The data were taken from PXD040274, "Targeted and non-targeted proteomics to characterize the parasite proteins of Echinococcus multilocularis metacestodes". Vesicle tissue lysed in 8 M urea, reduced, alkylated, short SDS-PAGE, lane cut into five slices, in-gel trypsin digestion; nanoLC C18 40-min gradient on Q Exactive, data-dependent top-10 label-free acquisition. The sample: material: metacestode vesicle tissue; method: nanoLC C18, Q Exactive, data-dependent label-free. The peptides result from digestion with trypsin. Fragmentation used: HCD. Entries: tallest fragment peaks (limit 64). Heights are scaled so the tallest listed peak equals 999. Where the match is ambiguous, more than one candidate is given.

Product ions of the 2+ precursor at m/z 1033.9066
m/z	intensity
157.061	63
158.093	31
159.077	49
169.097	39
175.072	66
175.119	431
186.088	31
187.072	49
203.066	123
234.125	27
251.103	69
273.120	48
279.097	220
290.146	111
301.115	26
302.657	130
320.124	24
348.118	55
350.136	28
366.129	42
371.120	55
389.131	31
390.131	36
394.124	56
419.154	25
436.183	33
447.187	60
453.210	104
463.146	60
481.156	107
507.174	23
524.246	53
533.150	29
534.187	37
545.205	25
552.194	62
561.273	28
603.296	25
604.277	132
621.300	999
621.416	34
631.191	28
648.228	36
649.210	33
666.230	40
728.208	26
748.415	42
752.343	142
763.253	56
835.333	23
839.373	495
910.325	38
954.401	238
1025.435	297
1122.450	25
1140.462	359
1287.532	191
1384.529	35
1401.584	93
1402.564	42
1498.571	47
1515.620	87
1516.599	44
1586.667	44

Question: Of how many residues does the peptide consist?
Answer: Residues: 18.

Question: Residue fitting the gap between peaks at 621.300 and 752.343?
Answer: The gap amounts to 131.043; the matching residue is methionine (M) at residue mass 131.040.

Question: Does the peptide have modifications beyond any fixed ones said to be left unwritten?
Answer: No, nothing to report.

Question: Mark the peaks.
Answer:
158.093  y1-NH3
159.077  DA-CO internal
169.097  PA internal
175.072  a2
175.119  y1
186.088  AN internal
187.072  DA internal
203.066  b2
251.103  DY-CO internal
273.120  y2-NH3
279.097  DY internal
290.146  y2
301.115  DAN internal
348.118  b3-H2O
350.136  YDA internal
366.129  b3
389.131  DADS internal
394.124  DYD internal
436.183  y3-NH3
447.187  PAYD internal
453.210  y3
463.146  b4-H2O
481.156  b4
524.246  y4
534.187  b5-H2O
552.194  b5
603.296  y5-H2O
604.277  y5-NH3
621.300  y5
648.228  b6-H2O
649.210  b6-NH3
666.230  b6
752.343  y6
763.253  b7-NH3
839.373  y7
910.325  b8-NH3
954.401  y8
1025.435  y9
1122.450  y10-H2O
1140.462  y10
1287.532  y11
1401.584  y12
1515.620  y13
1586.667  y14

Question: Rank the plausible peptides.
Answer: SDYDANNFDADSMPAYDR (confidence 99%)